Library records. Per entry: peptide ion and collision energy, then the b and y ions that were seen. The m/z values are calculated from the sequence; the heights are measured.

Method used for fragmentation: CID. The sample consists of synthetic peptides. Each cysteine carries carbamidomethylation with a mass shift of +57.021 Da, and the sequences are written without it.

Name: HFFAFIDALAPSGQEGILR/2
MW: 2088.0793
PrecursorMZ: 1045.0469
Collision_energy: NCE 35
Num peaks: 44
401.29 2 y3
432.20 14 b3
458.31 25 y4
503.24 28 b4
514.28 1 y10^2
567.29 1 b10^2
570.82 1 y11^2
587.35 15 y5
606.34 3 y12^2
650.31 69 b5
659.33 2 b12^2
687.85 5 b13^2
715.41 5 y6
720.40 2 y14^2
763.39 115 b6
772.43 24 y7
793.93 2 y15^2
816.40 1 b15^2
829.45 2 y16^2
859.46 27 y8
878.42 171 b7
901.45 3 b17^2
949.46 170 b8
956.52 999 y9
976.52 5 y18^2
1027.55 544 y10
1062.54 320 b9
1133.58 757 b10
1140.64 129 y11
1211.67 186 y12
1230.63 9 b11
1317.66 7 b12
1326.70 183 y13
1374.68 5 b13
1439.79 108 y14
1502.74 15 b14
1586.85 68 y15
1631.79 20 b15
1657.89 51 y16
1688.81 1 b16
1801.89 10 b17
1804.96 106 y17
1914.97 20 b18
1952.03 6 y18

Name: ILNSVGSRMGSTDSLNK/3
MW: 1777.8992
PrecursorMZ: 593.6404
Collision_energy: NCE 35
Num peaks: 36
227.18 83 b2
231.14 6 y4^2
261.16 28 y2
339.18 20 y6^2
341.22 72 b3
374.24 13 y3
382.69 17 y7^2
411.20 26 y8^2
414.24 56 b8^2
428.25 57 b4
461.27 174 y4
476.72 62 y9^2
479.76 69 b9^2
508.27 142 b10^2
527.32 127 b5
551.79 131 b11^2
576.30 413 y5
584.34 999 b6
598.29 15 y11^2
626.80 586 y12^2
659.82 59 b13^2
671.37 56 b7
676.34 150 y13^2
677.35 53 y6
719.85 132 y14^2
759.88 107 b15^2
764.38 39 y7
776.87 914 y15^2
816.90 63 b16^2
821.40 56 y8
827.47 35 b8
833.41 138 y16^2
952.44 13 y9
958.51 38 b9
1015.54 9 b10
1102.57 5 b11

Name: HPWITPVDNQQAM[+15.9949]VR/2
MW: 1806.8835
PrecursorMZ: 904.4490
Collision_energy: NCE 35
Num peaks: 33
274.19 36 y2
416.23 19 b7^2
421.20 17 b3
421.22 17 y3
489.23 9 y8^2
492.26 179 y4
534.28 58 b4
587.29 115 y10^2
620.32 47 y5
635.33 79 b5
637.81 87 y11^2
694.34 11 b12^2
694.35 11 y12^2
732.38 30 b6
748.38 35 y6
787.39 761 y13^2
817.39 107 b14^2
831.45 999 b7
835.92 533 y14^2
862.42 370 y7
946.48 117 b8
977.45 217 y8
1060.52 84 b9
1076.52 21 y9
1173.57 314 y10
1188.58 39 b10
1274.62 196 y11
1316.64 7 b11
1387.68 224 b12
1387.70 224 y12
1573.78 803 y13
1633.78 26 b14
1670.83 21 y14

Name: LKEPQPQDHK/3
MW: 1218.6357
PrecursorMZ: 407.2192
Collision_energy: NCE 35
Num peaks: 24
147.11 60 y1
186.12 4 b3^2
200.10 7 y3^2
234.64 24 b4^2
242.19 227 b2
284.17 480 y2
298.67 524 b5^2
312.66 433 y5^2
347.20 49 b6^2
371.23 297 b3
399.20 316 y3
425.21 307 y7^2
468.28 165 b4
468.74 165 b8^2
489.74 284 y8^2
527.26 55 y4
537.27 124 b9^2
553.78 406 y9^2
596.34 237 b5
624.31 999 y5
693.39 7 b6
849.42 15 y7
936.48 2 b8
978.46 3 y8

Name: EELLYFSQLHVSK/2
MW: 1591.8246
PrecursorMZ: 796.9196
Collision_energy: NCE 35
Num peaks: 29
234.14 42 y2
259.09 64 b2
333.21 115 y3
356.21 19 y6^2
372.18 217 b3
470.27 307 y4
473.26 43 y8^2
485.26 74 b4
554.79 152 y9^2
583.36 201 y5
611.33 139 y10^2
648.32 129 b5
667.88 220 y11^2
680.35 64 b11^2
711.41 958 y6
723.87 111 b12^2
732.40 254 y12^2
798.45 12 y7
882.42 40 b7
945.52 894 y8
1010.48 58 b8
1108.58 999 y9
1123.57 141 b9
1221.66 213 y10
1260.63 194 b10
1334.75 38 y11
1359.69 268 b11
1446.73 74 b12
1463.79 9 y12

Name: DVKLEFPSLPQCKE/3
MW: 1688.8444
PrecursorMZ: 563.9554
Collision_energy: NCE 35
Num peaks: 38
172.10 1 b3^2
215.10 23 b2
276.16 37 y2
282.63 1 y4^2
293.17 2 b5^2
331.15 653 y5^2
343.20 9 b3
366.70 10 b6^2
387.69 78 y6^2
415.23 42 b7^2
431.21 2 y7^2
436.19 73 y3
456.28 11 b4
458.74 51 b8^2
479.74 210 y8^2
515.28 288 b9^2
553.27 28 y9^2
564.24 1 y4
585.32 82 b5
617.79 6 y10^2
627.84 33 b11^2
661.30 999 y5
674.33 14 y11^2
707.86 105 b12^2
732.39 172 b6
738.38 59 y12^2
771.90 129 b13^2
774.38 47 y6
787.92 4 y13^2
829.45 3 b7
861.41 29 y7
916.48 77 b8
958.47 11 y8
1029.56 189 b9
1105.53 1 y9
1126.61 1 b10
1254.67 1 b11
1414.70 1 b12

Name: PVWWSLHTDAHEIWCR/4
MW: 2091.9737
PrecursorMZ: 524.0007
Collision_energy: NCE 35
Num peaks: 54
168.08 3 y2^2
175.12 15 y1
197.13 66 b2
261.12 9 y3^2
300.81 1 y6^3
317.66 8 y4^2
324.49 2 y7^3
335.15 27 y2
362.83 2 y8^3
382.18 6 y5^2
383.21 20 b3
396.51 2 y9^3
442.20 67 y10^3
444.22 64 b11^3
450.71 13 y6^2
453.73 32 b7^2
479.89 10 y11^3
486.23 302 y7^2
487.23 210 b12^3
504.26 18 b8^2
508.91 31 y12^3
521.23 4 y3
543.74 18 y8^2
561.77 113 b9^2
569.29 8 b4
570.93 84 y13^3
586.95 4 b14^3
594.27 86 y9^2
597.29 13 b10^2
632.96 999 y14^3
634.31 103 y4
640.29 7 b15^3
656.32 14 b5
662.80 91 y10^2
665.82 75 b11^2
665.98 75 y15^3
719.34 21 y11^2
730.34 21 b12^2
762.85 243 y12^2
763.36 243 y5
769.40 9 b6
855.89 66 y13^2
879.92 2 b14^2
900.41 4 y6
906.46 1 b7
948.93 3 y14^2
971.45 3 y7
998.47 2 y15^2
1007.51 2 b8
1086.48 2 y8
1122.54 1 b9
1187.53 1 y9
1193.57 2 b10
1324.59 1 y10

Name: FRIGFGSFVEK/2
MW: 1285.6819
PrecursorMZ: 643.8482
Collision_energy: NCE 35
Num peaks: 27
276.16 162 y2
304.18 130 b2
305.17 16 y5^2
311.18 7 b5^2
375.22 138 y3
383.21 24 b7^2
407.21 3 y7^2
417.26 27 b3
435.72 4 y8^2
456.74 48 b8^2
474.28 66 b4
492.26 143 y9^2
506.27 26 b9^2
522.29 79 y4
570.31 83 y10^2
609.32 40 y5
621.35 146 b5
666.35 93 y6
678.37 55 b6
765.40 157 b7
813.41 36 y7
870.44 130 y8
912.47 552 b8
983.52 577 y9
1011.54 999 b9
1139.62 11 y10
1140.58 841 b10

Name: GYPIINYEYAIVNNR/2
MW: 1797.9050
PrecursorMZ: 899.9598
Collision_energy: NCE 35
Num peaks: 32
289.16 10 y2
318.14 15 b3
403.20 103 y3
425.23 1 y7^2
431.23 31 b4
489.75 1 y8^2
502.27 185 y4
544.31 54 b5
571.29 1 y9^2
615.36 123 y5
628.31 1 y10^2
658.36 26 b6
684.85 5 y11^2
686.39 114 y6
741.39 1 y12^2
789.92 999 y13^2
821.42 45 b7
849.46 123 y7
871.45 9 y14^2
950.46 30 b8
978.50 149 y8
1113.53 41 b9
1141.56 128 y9
1184.56 56 b10
1255.61 250 y10
1297.65 86 b11
1368.69 124 y11
1396.71 64 b12
1481.77 13 y12
1510.76 10 b13
1578.83 10 y13
1624.80 5 b14